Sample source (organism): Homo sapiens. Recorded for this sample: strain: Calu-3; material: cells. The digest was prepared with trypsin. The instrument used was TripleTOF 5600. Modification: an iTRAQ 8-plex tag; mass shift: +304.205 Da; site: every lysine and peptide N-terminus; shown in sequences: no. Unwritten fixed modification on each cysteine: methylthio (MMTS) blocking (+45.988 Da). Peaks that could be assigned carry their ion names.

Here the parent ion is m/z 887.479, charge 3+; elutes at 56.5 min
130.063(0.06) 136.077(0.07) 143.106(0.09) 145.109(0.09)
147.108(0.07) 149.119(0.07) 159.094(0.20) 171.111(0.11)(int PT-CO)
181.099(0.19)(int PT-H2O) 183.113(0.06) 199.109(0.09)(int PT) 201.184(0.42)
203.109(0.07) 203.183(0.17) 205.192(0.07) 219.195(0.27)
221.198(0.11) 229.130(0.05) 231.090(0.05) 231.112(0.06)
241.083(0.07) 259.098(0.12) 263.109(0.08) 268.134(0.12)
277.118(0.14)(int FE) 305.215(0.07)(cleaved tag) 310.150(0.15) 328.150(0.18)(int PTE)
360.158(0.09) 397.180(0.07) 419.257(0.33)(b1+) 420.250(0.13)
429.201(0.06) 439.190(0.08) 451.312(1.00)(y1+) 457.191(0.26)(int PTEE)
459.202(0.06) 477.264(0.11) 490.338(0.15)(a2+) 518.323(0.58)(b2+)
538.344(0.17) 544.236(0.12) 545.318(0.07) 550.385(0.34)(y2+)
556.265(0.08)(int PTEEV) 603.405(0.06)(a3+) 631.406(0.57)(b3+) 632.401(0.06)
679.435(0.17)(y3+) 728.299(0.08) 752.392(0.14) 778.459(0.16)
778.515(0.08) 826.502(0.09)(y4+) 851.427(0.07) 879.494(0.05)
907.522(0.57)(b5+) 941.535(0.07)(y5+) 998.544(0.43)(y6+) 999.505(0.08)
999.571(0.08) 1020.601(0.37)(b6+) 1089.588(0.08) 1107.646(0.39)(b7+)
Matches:
* NVIFEISPTEEVGDFEVK 0.99
Mods: only the fixed ones | Elemental formula: C107[13C]14H190N26[15N]2O38 | Monoisotopic mass: 2659.4206 Da | Share of listed intensity explained: 59% | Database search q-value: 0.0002 | Protein match: Ras GTPase-activating-like protein IQGAP1 (IQGAP1, P46940) | Residues: 1587-1604